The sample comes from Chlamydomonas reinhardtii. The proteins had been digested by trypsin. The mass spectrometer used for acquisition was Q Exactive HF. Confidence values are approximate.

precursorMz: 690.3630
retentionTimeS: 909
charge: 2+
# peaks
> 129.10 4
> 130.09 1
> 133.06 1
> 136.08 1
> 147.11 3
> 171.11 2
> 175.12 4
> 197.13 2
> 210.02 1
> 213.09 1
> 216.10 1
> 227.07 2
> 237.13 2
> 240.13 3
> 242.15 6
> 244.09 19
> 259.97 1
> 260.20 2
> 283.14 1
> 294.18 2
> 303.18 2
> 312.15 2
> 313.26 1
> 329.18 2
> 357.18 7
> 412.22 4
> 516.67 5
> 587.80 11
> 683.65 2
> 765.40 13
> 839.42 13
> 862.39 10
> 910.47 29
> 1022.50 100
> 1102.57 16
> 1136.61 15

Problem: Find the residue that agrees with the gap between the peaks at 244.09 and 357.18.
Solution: The difference is 113.09, which corresponds to leucine or isoleucine (L/I), residue mass 113.08.

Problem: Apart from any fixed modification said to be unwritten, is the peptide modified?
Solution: Negative.

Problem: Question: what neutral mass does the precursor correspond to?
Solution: The calculation (m/z − 1.00728) × 2 returns 1378.711 Da.

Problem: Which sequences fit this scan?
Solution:
1) DQILATSNKDFK [99%]

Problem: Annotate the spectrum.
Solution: y1 (147.11); y2 (294.18); y7 (839.42); y8 (910.47); y10 (1136.61); b2 (244.09); b3 (357.18); y1-H2O (129.10); y1-NH3 (130.09); b2-NH3 (227.07); a2 (216.10); a3 (329.18)

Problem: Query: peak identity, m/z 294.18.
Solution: m/z 294.18 is assigned as y2, that is, the last 2 residues (FK), charge 1+.

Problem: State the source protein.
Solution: Peptidase M16C associated domain-containing protein (CHLRE_01g020918v5, A0A2K3E651), residues 1035 to 1046.